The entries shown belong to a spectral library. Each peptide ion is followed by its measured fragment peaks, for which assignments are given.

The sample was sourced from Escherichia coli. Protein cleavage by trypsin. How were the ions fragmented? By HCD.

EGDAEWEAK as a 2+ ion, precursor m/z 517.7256
152.056: 213
155.082: 120
155.118: 50
156.077: 47
157.134: 61
158.094: 55
159.062: 41
159.078: 146 "a2"
159.090: 151 "imm(W)"
165.054: 79
166.086: 49
169.061: 183 "b2-H2O"
170.061: 45
170.093: 60
173.057: 76
173.093: 77
173.129: 66
175.089: 50
175.118: 334
182.081: 183
183.112: 41
183.149: 53
185.093: 44
185.165: 39
187.073: 71 "b2"
197.128: 65
199.071: 51
199.107: 64
200.139: 65 "y2-H2O"
201.087: 151
201.124: 80 "y2-NH3"
209.105: 59
218.150: 425 "y2"
221.130: 56
226.848: 1000
240.172: 42
244.094: 61 "GDA internal"
244.165: 132
257.089: 49
262.083: 63
272.170: 141
274.189: 77
284.087: 409 "b3-H2O"
284.124: 41
288.204: 47
292.139: 48
295.139: 50
298.118: 39
309.119: 79
310.105: 48
312.050: 60
316.128: 125
327.127: 145
329.182: 214 "y3-H2O"
330.061: 98
341.184: 54
347.191: 148 "y3"
355.122: 140 "b4-H2O"
387.169: 69 "AEW internal"
390.116: 71
394.002: 48
410.027: 75
428.037: 170
468.241: 118
468.736: 302
484.167: 73 "b5-H2O"
485.266: 41
499.275: 43
500.255: 51
508.007: 58
508.288: 129
521.893: 48
533.271: 545 "y4"
563.777: 42
570.207: 112
573.323: 38
574.333: 76
581.310: 95
615.265: 49
638.327: 40
640.300: 40
644.304: 229 "y5-H2O"
645.337: 83
662.316: 395 "y5"
664.381: 170
674.384: 60
679.355: 55
699.334: 46
709.381: 48
728.357: 38
729.392: 48
730.419: 94
733.355: 220 "y6"
742.293: 114
757.397: 84
793.425: 102
848.388: 88 "y7"
849.374: 50
905.420: 66
906.404: 46
Confidence in the match: secure, 99%

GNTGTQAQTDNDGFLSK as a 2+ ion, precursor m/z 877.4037
152.057: 245
159.076: 84
169.134: 114
172.071: 60 "b2"
173.092: 189
175.119: 88
187.071: 160
201.087: 129
204.086: 69
214.097: 77
217.082: 64
217.137: 98
226.848: 618
231.097: 60
234.146: 128 "y2"
240.134: 85
241.082: 183
244.094: 98
245.131: 86
248.161: 175
259.091: 200
262.140: 62
298.103: 62
302.135: 118
303.133: 59
312.047: 111
316.111: 90
330.060: 327
346.182: 99
347.228: 83 "y3"
374.173: 83
387.160: 83
394.005: 107
410.024: 66
428.038: 265
501.715: 61
508.002: 151
534.235: 121
551.321: 152 "y5"
605.266: 116
613.248: 59 "b7-NH3"
621.276: 95
624.285: 86
684.277: 73
702.293: 65
705.045: 72
719.312: 193
740.328: 70 "b8-H2O"
746.295: 60
761.332: 148
778.894: 539
779.366: 1000
780.384: 139 "y7"
783.339: 60
787.897: 113
788.384: 85
791.362: 70
792.356: 62
807.339: 131
808.342: 134
810.359: 82
814.337: 61
818.866: 71
819.378: 132
819.867: 83
820.356: 71
827.884: 473
832.338: 74
837.384: 66
848.354: 205
859.386: 115 "b9"
860.366: 81
867.881: 69
868.380: 83
895.406: 109 "y8"
919.429: 111
949.403: 126
950.390: 68
961.382: 59
962.400: 75
990.460: 61
996.468: 242 "y9"
997.447: 75
1020.434: 77
1050.427: 66
1051.425: 85
1071.462: 59
1106.484: 61
1107.505: 131 "y10-NH3"
1124.532: 164 "y10"
1135.462: 106
1178.511: 60 "y11-NH3"
1195.560: 334 "y11"
1247.547: 76
1250.499: 168
1306.574: 81 "y12-NH3"
1321.531: 124
1323.603: 119 "y12"
1422.566: 66
1450.581: 127
Confidence in the match: secure, 99%

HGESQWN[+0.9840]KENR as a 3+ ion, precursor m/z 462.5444
151.048: 110
152.056: 327
158.091: 125 "y1-NH3"
159.076: 105
159.091: 1000 "imm(W)"
169.133: 197
175.119: 757 "y1"
183.112: 101
187.070: 110
195.089: 209 "b2"
201.123: 95
216.090: 122
225.096: 102
226.118: 146
226.154: 255
226.827: 222
226.859: 638
244.163: 310
252.074: 98
265.138: 106 "y4-NH3 2+"
273.651: 141 "y4 2+"
289.162: 462 "y2"
324.130: 172 "b3"
326.146: 168
331.684: 156
340.204: 354
340.639: 117
343.209: 198
345.681: 113
354.201: 238
359.662: 212
377.197: 180
383.217: 187
389.193: 121
393.148: 117 "b4-H2O"
395.716: 100
396.213: 117
400.189: 102 "y3-H2O"
404.726: 186
411.159: 163 "b4"
412.213: 97
412.715: 456
413.223: 815
413.734: 424
414.713: 116
418.203: 561 "y3"
421.720: 322
422.224: 464
423.547: 104
424.211: 202 "y6 2+"
428.030: 107
428.187: 335
429.894: 126
435.229: 112
436.232: 151
439.225: 113
450.236: 115
450.579: 223
453.203: 161
454.223: 113
456.252: 675
456.576: 504
456.857: 390
468.252: 95
479.715: 139 "y7-NH3 2+"
490.274: 147
494.198: 98
505.257: 116
521.206: 299 "b5-H2O"
522.190: 174 "b5-NH3"
523.275: 131
529.276: 161 "y4-NH3"
531.761: 218
539.220: 648 "b5"
546.299: 671 "y4"
567.297: 104
569.305: 761
577.314: 490
578.308: 142
612.313: 309
614.317: 104
616.267: 120 "y10-NH3 2+"
619.244: 122
619.813: 159
620.335: 231
621.259: 230
624.783: 484 "y10 2+"
628.828: 580
629.820: 146
644.296: 145 "y5-NH3"
661.325: 900 "y5"
668.368: 168
678.363: 348
699.342: 465
700.334: 101
707.378: 105
725.297: 99 "b6"
765.427: 282
840.320: 191 "b7"
847.405: 417 "y6"
Confidence in the match: secure, 99%